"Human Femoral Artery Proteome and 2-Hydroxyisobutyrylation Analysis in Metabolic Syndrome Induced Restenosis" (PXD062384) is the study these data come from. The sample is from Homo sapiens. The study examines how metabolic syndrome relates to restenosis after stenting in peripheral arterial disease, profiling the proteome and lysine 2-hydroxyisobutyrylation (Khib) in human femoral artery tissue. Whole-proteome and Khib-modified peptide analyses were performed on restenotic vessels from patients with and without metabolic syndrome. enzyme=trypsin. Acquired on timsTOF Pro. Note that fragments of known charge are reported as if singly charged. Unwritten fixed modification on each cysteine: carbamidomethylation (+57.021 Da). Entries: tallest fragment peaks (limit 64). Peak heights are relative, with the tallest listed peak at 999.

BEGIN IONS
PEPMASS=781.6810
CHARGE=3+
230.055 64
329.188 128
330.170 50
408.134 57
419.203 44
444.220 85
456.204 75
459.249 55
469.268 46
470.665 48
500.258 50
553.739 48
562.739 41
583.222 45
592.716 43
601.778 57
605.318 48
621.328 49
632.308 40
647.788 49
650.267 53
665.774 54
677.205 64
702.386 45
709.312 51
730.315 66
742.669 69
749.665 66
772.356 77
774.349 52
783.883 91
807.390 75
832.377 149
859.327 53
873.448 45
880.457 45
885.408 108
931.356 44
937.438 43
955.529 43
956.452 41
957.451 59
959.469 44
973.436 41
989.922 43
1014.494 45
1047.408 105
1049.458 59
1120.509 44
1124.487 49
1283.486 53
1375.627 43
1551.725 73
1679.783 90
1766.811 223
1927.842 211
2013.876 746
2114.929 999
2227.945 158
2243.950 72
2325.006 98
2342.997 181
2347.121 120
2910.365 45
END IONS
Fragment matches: 329.188 -> y3 +GPR, 444.220 -> y4 +D, 956.452 -> y8, 632.308 -> y11++ +HLG, 1551.725 -> y14 +CGA, 1679.783 -> y15 +Q, 1766.811 -> y16 +S, 2013.876 -> y18 +SC, 2114.929 -> y19 +T, 2243.950 -> y20 +E, 330.170 -> b3 +VET, 665.774 -> b12++, 1049.458 -> y19-NH3++
ID: VETSCSQCGAHLGHIFDDGPR
How sure: 0.99
PTMs: only the fixed ones
Formula: C96H147N31O34S2
Intensity explained: 44%
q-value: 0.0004
From protein: Methionine-R-sulfoxide reductase B3 (MSRB3, Q8IXL7)
Taxon: Homo sapiens
Neutral mass: 2342.021 Da
Stretches of unproven order: S4-C5, C8-A10, H11-L12, H14-D17, G19-R21